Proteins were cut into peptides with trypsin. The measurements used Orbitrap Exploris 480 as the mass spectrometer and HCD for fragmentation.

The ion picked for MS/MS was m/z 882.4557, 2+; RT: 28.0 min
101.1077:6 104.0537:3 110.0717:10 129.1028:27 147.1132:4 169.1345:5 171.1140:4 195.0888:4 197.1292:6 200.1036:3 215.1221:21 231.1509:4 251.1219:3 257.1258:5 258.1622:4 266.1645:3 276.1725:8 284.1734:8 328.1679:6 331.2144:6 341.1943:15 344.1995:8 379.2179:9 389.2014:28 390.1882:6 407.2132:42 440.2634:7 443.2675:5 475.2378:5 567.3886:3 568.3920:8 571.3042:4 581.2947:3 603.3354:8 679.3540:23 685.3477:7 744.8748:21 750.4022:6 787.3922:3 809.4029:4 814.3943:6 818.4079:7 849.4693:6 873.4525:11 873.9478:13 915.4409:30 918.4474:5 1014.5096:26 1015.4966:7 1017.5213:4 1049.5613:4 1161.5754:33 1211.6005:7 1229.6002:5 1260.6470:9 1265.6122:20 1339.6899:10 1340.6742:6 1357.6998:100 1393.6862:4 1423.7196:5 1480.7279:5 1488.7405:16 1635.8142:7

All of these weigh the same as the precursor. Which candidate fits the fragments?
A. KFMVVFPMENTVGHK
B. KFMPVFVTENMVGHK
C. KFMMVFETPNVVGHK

B
b and y ions matched: 17 for A, 26 for B and 15 for C.

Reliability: firm
What each peak is:
147.1132	y1
284.1734	y2
341.1943	y3
440.2634	y4
571.3042	y5
685.3477	y6
814.3943	y7
915.4409	y8
1014.5096	y9
1161.5754	y10
581.2947	y10^2
1260.6470	y11
1357.6998	y12
679.3540	y12^2
1488.7405	y13
744.8748	y13^2
1635.8142	y14
818.4079	y14^2
276.1725	b2
407.2132	b3
603.3354	b5
750.4022	b6
849.4693	b7
1423.7196	b12
1480.7279	b13
809.4029	b14^2
129.1028	y1-18
266.1645	y2-18
1339.6899	y12-18
1340.6742	y12-17
258.1622	b2-18
389.2014	b3-18
390.1882	b3-17
101.1077	a1
379.2179	a3
873.4525	prec-18^2
873.9478	prec-17^2
169.1345	internal-PV-28
195.0888	internal-GH
197.1292	internal-PV
328.1679	internal-MPV
344.1995	internal-PVF
443.2675	internal-PVFV
475.2378	internal-FMPV
104.0537	M immonium
110.0717	H immonium